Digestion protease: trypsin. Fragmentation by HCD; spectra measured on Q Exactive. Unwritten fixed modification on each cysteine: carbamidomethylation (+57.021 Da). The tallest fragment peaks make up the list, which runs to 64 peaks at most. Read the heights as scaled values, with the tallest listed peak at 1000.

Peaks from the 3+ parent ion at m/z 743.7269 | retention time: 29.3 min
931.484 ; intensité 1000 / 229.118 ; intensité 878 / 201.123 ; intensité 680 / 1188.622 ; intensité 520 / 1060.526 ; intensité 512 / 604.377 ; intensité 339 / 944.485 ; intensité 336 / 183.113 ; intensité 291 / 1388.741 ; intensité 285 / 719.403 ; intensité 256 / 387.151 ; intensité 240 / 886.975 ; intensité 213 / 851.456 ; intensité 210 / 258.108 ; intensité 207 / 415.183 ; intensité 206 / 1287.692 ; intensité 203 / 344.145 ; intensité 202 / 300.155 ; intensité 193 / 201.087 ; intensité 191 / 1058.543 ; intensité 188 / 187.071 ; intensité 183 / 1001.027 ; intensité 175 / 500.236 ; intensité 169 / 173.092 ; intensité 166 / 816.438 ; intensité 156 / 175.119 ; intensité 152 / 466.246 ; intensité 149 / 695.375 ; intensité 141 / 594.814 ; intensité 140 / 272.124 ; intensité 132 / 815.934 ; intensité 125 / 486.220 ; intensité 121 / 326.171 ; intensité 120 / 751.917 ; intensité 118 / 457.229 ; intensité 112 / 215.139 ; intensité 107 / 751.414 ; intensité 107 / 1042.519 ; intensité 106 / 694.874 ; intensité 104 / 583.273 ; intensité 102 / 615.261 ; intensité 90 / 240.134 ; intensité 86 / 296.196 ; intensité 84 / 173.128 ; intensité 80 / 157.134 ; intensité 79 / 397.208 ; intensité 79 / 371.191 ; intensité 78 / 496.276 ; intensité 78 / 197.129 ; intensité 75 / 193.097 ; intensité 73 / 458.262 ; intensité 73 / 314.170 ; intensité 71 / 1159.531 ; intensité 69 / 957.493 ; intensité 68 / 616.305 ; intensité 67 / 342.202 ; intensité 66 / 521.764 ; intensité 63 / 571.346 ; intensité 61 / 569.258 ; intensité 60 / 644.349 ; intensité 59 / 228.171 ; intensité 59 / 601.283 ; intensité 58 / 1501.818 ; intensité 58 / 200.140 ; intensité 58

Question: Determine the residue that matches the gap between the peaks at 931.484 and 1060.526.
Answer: Between the peaks lies a gap of 129.042, matching glutamate (E), for which the residue mass is 129.043.

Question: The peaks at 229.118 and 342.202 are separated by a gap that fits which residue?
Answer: Peak-to-peak difference 113.084; matches leucine or isoleucine (L/I), residue mass 113.084.

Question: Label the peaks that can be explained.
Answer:
| m/z | ion |
|---|---|
| 175.119 | y1 |
| 604.377 | y5 |
| 719.403 | y6 |
| 931.484 | y8 |
| 466.246 | y8^2+ |
| 1060.526 | y9 |
| 1188.622 | y10 |
| 594.814 | y10^2+ |
| 1287.692 | y11 |
| 644.349 | y11^2+ |
| 1388.741 | y12 |
| 694.874 | y12^2+ |
| 1501.818 | y13 |
| 751.414 | y13^2+ |
| 815.934 | y14^2+ |
| 851.456 | y15^2+ |
| 886.975 | y16^2+ |
| 944.485 | y17^2+ |
| 1001.027 | y18^2+ |
| 1058.543 | y19^2+ |
| 229.118 | b2 |
| 342.202 | b3 |
| 457.229 | b4 |
| 200.140 | y3-NH3^2+ |
| 1042.519 | y9-H2O |
| 521.764 | y9-H2O^2+ |
| 201.123 | a2 |
| 173.092 | AE-CO internal |
| 187.071 | DA internal |
| 197.129 | IT-H2O internal |
| 201.087 | AE internal |
| 215.139 | IT internal |
| 228.171 | VK internal |
| 258.108 | DAA internal |
| 272.124 | AAE internal |
| 300.155 | IDA internal |
| 314.170 | AEI internal |
| 344.145 | DID internal |
| 371.191 | IDAA internal |
| 387.151 | DAAE internal |
| 415.183 | DIDA internal |
| 458.262 | TVKE internal |
| 695.375 | y12^2+ 13C |
| 751.917 | y13^2+ 13C |
| 816.438 | y14^2+ 13C |

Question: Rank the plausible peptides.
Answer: LDIDAAEITVKEPDDSTKIR
Conf.: near certain

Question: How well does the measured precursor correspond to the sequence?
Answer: The calculated m/z is 743.7251, so the error is +2.4 ppm.

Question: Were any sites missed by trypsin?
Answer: Cleavage was missed after K11 and K18, for a total of 2.